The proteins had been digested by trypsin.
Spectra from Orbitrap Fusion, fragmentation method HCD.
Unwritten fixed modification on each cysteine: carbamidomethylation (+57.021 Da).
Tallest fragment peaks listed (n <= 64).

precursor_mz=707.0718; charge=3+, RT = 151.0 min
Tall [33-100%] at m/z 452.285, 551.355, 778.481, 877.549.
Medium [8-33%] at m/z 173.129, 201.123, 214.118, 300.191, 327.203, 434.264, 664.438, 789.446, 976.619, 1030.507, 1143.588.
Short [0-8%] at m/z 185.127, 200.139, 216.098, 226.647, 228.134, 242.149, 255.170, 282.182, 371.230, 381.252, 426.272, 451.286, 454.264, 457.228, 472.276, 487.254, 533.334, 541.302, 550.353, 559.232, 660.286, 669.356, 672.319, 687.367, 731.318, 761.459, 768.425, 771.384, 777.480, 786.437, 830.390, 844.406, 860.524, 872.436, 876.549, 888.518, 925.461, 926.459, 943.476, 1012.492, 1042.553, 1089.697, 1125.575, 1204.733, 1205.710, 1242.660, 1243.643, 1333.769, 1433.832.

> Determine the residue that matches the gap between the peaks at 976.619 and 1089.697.
Subtraction gives 113.078, which matches the residue mass of leucine or isoleucine (L/I) (113.084).

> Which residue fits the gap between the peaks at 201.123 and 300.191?
The gap is 99.068, which matches valine (V), residue mass 99.068.

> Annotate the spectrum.
mz,ion
185.127,y1
242.149,y2
452.285,y4
226.647,y4²⁺
551.355,y5
664.438,y6
778.481,y7
877.549,y8
976.619,y9
1089.697,y10
1204.733,y11
1333.769,y12
201.123,b2
300.191,b3
371.230,b4
472.276,b5
687.367,b7
786.437,b8
1030.507,b10
1143.588,b11
1242.660,b12
761.459,y7-NH3
860.524,y8-NH3
282.182,b3-H2O
454.264,b5-H2O
541.302,b6-H2O
669.356,b7-H2O
768.425,b8-H2O
1012.492,b10-H2O
1125.575,b11-H2O
173.129,a2
200.139,int QV-CO
214.118,int VN
216.098,int SQ
228.134,int QV
327.203,int VNL
426.272,int LVVN
457.228,int VEDL

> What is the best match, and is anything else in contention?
{"SLVATSQVEDLVVNLVPLGR(+10)": 0.99}

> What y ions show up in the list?
y1, y2, y4, y5, y6, y7, y8, y9, y10, y11 and y12.

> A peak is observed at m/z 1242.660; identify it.
m/z 1242.660 corresponds to b12, i.e. the first 12 residues (SLVATSQVEDLV), charge 1+.

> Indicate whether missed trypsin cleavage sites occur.
Count: 0.